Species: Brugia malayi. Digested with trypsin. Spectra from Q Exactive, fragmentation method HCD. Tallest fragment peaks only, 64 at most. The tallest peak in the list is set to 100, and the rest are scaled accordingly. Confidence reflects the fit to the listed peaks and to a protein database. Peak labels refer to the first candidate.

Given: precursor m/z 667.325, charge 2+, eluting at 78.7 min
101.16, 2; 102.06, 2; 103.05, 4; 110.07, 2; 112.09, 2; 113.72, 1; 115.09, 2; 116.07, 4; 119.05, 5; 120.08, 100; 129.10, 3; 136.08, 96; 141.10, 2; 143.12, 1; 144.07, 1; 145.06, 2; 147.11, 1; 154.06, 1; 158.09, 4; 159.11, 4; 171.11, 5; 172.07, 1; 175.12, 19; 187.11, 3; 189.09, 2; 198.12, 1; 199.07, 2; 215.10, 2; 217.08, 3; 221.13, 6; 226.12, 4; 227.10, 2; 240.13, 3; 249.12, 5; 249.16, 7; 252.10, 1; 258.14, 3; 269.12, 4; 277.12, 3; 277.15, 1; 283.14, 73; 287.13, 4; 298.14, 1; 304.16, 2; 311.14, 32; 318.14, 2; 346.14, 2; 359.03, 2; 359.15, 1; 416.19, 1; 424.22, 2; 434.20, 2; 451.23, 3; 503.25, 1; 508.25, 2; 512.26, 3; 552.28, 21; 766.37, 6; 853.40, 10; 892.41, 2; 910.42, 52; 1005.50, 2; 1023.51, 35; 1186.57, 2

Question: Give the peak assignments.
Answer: 175.12: y1, 304.16: y2, 451.23: y3, 552.28: y4, 766.37: y6, 853.40: y7, 910.42: y8, 1023.51: y9, 512.26: y9++, 1186.57: y10, 311.14: b2, 424.22: b3, 158.09: y1-NH3, 287.13: y2-NH3, 434.20: y3-NH3, 892.41: y8-H2O, 1005.50: y9-H2O, 503.25: y9-H2O++, 283.14: a2, 143.12: int. IG-CO, 145.06: int. GS, 159.11: int. SV-CO, 171.11: int. IG, 187.11: int. SV, 189.09: int. DT-CO, 199.07: int. DT-H2O, 215.10: int. VD, 217.08: int. DT, 221.13: int. TF-CO, 240.13: int. IGS-H2O, 249.12: int. TF, 249.16: int. YI-CO, 258.14: int. IGS, 277.12: int. FE, 277.15: int. YI, 359.15: int. GSVD, 102.06: immonium E, 112.09: immonium R-NH3, 120.08: immonium F, 136.08: immonium Y

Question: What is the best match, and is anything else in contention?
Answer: FYIGSVDTFER
Reliability: 99%

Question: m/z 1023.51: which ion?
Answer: Ion: y9. m/z: 1023.51. Corresponds to the last 9 residues (IGSVDTFER), charge 1+.

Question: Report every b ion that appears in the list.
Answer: b2 and b3.